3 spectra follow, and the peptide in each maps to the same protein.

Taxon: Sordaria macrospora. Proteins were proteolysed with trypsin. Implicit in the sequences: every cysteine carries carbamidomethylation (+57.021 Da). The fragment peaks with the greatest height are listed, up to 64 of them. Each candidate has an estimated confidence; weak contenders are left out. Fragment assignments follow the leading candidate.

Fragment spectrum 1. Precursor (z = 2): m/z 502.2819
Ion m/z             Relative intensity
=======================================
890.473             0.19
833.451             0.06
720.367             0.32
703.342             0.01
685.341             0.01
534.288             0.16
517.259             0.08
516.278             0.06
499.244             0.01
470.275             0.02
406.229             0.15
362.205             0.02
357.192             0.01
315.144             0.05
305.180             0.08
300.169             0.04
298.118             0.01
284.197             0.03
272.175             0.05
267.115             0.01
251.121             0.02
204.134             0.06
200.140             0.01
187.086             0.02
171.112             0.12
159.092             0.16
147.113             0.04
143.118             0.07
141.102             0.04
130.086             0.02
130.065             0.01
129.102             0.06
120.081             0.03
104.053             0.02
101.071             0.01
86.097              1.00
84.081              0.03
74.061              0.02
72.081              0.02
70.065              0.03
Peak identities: 147.113 y1 +K, 204.134 y2 +G, 305.180 y3 +T, 406.229 y4 +T, 534.288 y5 +Q, 720.367 y6 +W, 833.451 y7 +L, 890.473 y8 +G, 171.112 b2 +LG, 284.197 b3 +L, 470.275 b4 +W, 129.102 y1-H2O, 130.086 y1-NH3, 516.278 y5-H2O, 517.259 y5-NH3, 703.342 y6-NH3, 143.118 a2, 272.175 internal LW-CO, 300.169 internal LW, 315.144 internal WQ, 357.192 internal GLW, 74.061 imm. T, 84.081 imm. K-NH3, 86.097 imm. L/I, 101.071 imm. Q, 159.092 imm. W
Interpretation: LGLWQTTGK
Certainty: very high, 99%

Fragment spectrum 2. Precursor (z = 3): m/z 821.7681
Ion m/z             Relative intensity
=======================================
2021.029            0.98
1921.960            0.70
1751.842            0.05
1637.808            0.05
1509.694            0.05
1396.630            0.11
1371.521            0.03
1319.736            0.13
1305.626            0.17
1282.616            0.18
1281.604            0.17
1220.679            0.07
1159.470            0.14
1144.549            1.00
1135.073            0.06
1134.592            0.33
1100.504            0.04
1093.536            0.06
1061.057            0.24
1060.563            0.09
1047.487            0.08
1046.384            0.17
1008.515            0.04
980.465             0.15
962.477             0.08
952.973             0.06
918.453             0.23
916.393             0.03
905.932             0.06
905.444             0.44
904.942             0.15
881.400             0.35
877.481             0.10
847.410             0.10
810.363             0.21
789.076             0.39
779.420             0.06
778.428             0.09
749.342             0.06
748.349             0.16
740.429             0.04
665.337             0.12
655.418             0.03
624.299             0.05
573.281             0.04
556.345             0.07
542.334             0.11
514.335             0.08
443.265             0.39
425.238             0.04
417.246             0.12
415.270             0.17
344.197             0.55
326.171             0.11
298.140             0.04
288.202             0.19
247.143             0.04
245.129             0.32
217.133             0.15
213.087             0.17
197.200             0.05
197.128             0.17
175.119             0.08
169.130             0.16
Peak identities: 175.119 y1 +R, 288.202 y2 +L, 417.246 y3 +E, 748.349 y6 +SED, 847.410 y7 +V, 918.453 y8 +A, 1047.487 y9 +E, 1144.549 y10 +P, 1281.604 y11 +H, 1396.630 y12 +D, 1637.808 y14 +KI, 1751.842 y15 +N, 904.942 y16²⁺ +G, 1921.960 y17 +L, 2021.029 y18 +V, 1060.563 y19²⁺ +V, 197.128 b2 +VP, 344.197 b3 +F, 443.265 b4 +V, 542.334 b5 +V, 655.418 b6 +L, 1319.736 b12, 952.973 y17-NH3²⁺, 169.130 a2, 415.270 a4, 514.335 a5, 217.133 internal PF-CO, 245.129 internal PF, 247.143 internal FV, 298.140 internal PEA, 556.345 internal PFVVL, 1282.616 y11+i
Interpretation: VPFVVLGNKIDHPEAVSEDELR
Certainty: very high, 99%
Looks chimeric with: NEKDAEEDDIPDLVAGENFESK, charge 3, m/z 822.04; its peaks: 624.299 y5, 810.363 y7, 881.400 y8, 980.465 y9, 1046.384 b9, 1159.470 b10, 1305.626 y12

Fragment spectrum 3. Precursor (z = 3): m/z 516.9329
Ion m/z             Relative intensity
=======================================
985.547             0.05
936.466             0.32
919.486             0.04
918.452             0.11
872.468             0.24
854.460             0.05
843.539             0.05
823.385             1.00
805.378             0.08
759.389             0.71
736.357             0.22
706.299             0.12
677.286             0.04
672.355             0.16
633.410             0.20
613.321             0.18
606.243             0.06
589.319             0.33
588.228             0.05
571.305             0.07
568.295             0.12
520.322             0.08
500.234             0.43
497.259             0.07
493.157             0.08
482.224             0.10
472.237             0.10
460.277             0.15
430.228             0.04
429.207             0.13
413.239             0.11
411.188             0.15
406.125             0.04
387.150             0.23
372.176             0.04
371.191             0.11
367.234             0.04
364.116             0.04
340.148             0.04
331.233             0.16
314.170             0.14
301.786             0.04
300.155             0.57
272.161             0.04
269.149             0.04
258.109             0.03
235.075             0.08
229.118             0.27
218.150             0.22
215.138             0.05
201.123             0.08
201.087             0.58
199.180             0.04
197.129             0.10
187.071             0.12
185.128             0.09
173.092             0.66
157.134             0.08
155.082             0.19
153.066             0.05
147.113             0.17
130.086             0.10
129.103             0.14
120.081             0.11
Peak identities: 147.113 y1 +K, 218.150 y2 +A, 331.233 y3 +L, 460.277 y4 +E, 589.319 y5 +E, 736.357 y6 +M(ox), 823.385 y7 +S, 936.466 y8 +L, 201.087 b2 +AE, 314.170 b3 +I, 500.234 b5 +DA, 613.321 b6 +L, 129.103 y1-H2O, 130.086 y1-NH3, 201.123 y2-NH3, 571.305 y5-H2O, 672.355 y6-CH4SO, 759.389 y7-CH4SO, 805.378 y7-H2O, 872.468 y8-CH4SO, 918.452 y8-H2O, 411.188 b4-H2O, 482.224 b5-H2O, 173.092 a2, 472.237 a5, 157.134 internal AL-CO, 185.128 internal AL, 187.071 internal DA, 229.118 internal ID, 235.075 internal SM(ox), 300.155 internal IDA, 364.116 internal SM(ox)E, 372.176 internal EEL, 406.125 internal M(ox)EE, 413.239 internal IDAL, 493.157 internal SM(ox)EE
Interpretation: AEIDALLSM(ox)EELAK
Certainty: very high, 99%

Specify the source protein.
Small COPII coat GTPase SAR1 (SMACR_06445, A0A8S8ZFW0).

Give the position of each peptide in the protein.
AEIDALLSMEELAK (108-121), VPFVVLGNKIDHPEAVSEDELR (122-143), LGLWQTTGK (146-154).

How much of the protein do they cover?
24% coverage, from 45 of 189 residues.